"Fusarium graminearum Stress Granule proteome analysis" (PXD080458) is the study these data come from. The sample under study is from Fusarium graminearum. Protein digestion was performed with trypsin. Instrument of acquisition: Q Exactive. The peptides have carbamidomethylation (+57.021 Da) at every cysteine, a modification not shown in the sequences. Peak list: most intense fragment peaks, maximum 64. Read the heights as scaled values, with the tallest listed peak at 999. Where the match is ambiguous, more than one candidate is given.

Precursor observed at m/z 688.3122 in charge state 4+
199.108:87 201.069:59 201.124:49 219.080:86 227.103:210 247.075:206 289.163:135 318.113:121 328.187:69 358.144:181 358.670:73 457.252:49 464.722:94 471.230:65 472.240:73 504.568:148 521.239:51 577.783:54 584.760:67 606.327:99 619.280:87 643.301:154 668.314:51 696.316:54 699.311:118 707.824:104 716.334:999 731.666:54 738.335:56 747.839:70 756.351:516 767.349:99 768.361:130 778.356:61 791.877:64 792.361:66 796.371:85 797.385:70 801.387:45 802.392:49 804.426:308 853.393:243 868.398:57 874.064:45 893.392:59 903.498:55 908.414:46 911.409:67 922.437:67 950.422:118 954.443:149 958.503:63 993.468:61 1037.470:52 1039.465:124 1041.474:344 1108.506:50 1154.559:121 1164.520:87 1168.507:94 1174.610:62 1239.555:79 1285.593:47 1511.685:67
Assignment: MDALQHASGQEAPEMLSTHPSNENR, secure, 99%
Modified residues: none
Theoretical neutral mass: 2749.2184 Da
Mass error: +0.5 ppm
Bonds covered: 18 of 24
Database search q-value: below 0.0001
Precursor neutral mass: 2749.220 Da
Residues the ladder does not order: M1-D2, L4-H6, S8-G9, S21-N22, N24-R25
Annotation:
* 199.108 = internal-PE-28
* 201.124 = internal-LS
* 219.080 = a2
* 227.103 = internal-PE
* 247.075 = b2
* 289.163 = y2
* 318.113 = b3
* 358.144 = internal-PEM
* 358.670 = y6^2
* 471.230 = internal-PEML
* 504.568 = y13^3
* 521.239 = y9^2
* 577.783 = y10^2
* 584.760 = b11^2
* 619.280 = y5
* 643.301 = y11^2
* 696.316 = b6
* 699.311 = y6-17
* 707.824 = y12^2
* 716.334 = y6
* 747.839 = y13-17^2
* 756.351 = y13^2
* 767.349 = b7
* 778.356 = b22^3
* 791.877 = y14^2
* 853.393 = y7
* 893.392 = b9-18
* 911.409 = b9
* 954.443 = y8
* 1039.465 = b10
* 1041.474 = y9
* 1154.559 = y10
* 1168.507 = b11
* 1239.555 = b12
* 1285.593 = y11
* 1511.685 = y13